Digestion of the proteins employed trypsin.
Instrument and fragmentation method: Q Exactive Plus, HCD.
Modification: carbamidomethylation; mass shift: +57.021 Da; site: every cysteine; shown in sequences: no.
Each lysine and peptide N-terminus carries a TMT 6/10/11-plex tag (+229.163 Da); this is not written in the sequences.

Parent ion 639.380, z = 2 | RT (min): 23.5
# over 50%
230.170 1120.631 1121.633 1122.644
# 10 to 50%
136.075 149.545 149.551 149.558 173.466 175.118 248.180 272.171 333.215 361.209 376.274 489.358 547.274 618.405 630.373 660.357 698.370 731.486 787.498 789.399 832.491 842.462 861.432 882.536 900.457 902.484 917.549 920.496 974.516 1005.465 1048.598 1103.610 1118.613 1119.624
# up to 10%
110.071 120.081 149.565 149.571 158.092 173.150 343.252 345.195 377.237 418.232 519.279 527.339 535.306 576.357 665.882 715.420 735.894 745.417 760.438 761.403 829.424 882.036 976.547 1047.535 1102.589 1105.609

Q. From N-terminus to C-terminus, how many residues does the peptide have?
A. 7 residues in total.

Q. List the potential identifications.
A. MGELELK
Match confidence: firm

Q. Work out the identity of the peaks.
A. tag ion at 230.170, b5 at 789.399, y6 at 917.549, y1 at 376.274, y2 at 489.358, b3 at 547.274, y4 at 731.486, b6 at 902.484, p-18(2+) at 630.373, b1 at 361.209, a1 at 333.215, y3 at 618.405, b4 at 660.357, a5 at 761.403, b2 at 418.232, a3 at 519.279

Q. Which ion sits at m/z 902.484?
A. m/z 902.484: b6, the first 6 residues (MGELEL), charge 1+.

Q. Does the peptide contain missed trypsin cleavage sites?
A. Zero.

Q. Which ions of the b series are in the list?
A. b1, b2, b3, b4, b5 and b6.